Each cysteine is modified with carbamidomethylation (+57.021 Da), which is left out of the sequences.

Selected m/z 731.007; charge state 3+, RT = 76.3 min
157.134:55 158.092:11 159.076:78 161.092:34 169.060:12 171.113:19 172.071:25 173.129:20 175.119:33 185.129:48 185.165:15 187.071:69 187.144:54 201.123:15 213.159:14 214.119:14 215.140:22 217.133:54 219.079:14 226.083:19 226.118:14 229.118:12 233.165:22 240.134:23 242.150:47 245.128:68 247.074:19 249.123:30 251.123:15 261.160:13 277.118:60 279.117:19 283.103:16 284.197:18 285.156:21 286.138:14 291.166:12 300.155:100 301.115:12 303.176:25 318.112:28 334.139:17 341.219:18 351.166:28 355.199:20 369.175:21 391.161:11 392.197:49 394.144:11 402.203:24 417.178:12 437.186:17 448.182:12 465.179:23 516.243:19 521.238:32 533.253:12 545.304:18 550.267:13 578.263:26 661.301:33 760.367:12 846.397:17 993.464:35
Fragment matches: 161.092 -> y2 | 185.129 -> b2 | 300.155 -> b3 | 578.263 -> b5 | 157.134 -> a2 | 550.267 -> a5
Leading candidate: IADMFPFFEGTVFENGIDAA (0.35)

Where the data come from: Digestion enzyme: trypsin. Peptides were fragmented with HCD.